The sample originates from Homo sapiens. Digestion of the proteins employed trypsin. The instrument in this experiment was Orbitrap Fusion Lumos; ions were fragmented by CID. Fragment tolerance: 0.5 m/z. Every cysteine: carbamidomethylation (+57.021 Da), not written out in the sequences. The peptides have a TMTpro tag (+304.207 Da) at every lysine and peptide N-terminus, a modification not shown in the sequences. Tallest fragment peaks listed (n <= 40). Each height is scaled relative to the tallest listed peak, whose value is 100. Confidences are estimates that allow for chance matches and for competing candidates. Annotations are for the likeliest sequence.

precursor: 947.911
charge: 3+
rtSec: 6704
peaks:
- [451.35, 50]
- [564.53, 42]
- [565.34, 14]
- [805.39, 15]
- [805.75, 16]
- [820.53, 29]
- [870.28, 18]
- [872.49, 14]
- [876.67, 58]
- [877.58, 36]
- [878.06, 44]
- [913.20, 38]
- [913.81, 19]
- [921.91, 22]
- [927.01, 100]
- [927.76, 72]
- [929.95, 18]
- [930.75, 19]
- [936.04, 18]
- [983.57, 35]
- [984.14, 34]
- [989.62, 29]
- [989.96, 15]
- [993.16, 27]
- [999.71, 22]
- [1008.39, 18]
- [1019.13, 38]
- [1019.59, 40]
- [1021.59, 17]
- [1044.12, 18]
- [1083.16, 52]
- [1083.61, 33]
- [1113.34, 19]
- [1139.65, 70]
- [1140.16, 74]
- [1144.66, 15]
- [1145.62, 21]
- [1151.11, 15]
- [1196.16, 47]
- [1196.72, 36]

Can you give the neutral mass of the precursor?
Taking the proton mass 1.00728 off the m/z and then multiplying by 3 gives 2840.711 Da.

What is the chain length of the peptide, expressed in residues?
Its length is 18 residues.

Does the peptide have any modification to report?
No.

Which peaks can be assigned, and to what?
m/z 451.35: y1
m/z 564.53: y2
m/z 805.75: y4
m/z 876.67: y5
m/z 989.62: y6
m/z 927.01: b12^2+
m/z 983.57: b13^2+
m/z 1019.59: b14^2+
m/z 1083.16: b15^2+
m/z 1140.16: b16^2+
m/z 1196.16: b17^2+
m/z 1044.12: y17-H2O^2+
m/z 820.53: b10^2+ or b2-H2O
m/z 565.34: y2 isotope

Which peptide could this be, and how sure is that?
KTGLSSEQTVNVLAQILK (almost certain, 99%)